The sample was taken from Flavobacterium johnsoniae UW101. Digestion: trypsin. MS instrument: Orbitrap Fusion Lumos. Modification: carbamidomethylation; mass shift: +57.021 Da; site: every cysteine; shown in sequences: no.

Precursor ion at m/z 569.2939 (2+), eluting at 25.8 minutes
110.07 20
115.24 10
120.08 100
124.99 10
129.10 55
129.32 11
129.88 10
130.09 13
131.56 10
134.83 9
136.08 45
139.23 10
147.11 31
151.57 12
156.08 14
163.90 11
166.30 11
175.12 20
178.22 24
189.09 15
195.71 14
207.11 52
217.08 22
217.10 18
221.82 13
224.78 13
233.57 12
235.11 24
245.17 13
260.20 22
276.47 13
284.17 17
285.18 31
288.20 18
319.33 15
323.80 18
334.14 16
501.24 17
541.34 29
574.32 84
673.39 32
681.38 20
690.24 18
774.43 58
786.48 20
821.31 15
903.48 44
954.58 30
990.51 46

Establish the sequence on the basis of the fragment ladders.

Charge 2+ and m/z 569.2939 put the neutral mass of the precursor at 1136.573 Da.

y ions, from the C-terminus, starting at water plus a proton (19.018):
y1 147.11: +128.09 = K
y2 260.20: +113.09 = L/I
y ion 574.32: +314.12 = possibly Q + W
y ion 673.39: +99.07 = V
y ion 774.43: +101.04 = T
y ion 903.48: +129.05 = E
y ion 990.51: +87.03 = S
Interval from the last y ion to the full peptide (MH+): 147.07 = F

What the steps support is FSETV[314.12 Da]LK; they leave the rest open. Each L may be isoleucine.

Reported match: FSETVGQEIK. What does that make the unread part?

GQE weighs 314.123, for the gap of 314.12.
Whole peptide: calculated 1136.571 Da, measured 1136.573.

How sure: secure
What each peak is: imm. F = 120.08, y1-H2O = 129.10, y1-NH3 = 130.09, y1 = 147.11, int SE-CO = 189.09, a2 = 207.11, int SE = 217.08, b2-H2O = 217.10, b2 = 235.11, y2 = 260.20, y5 = 574.32, y6 = 673.39, y7 = 774.43, y8 = 903.48, y9 = 990.51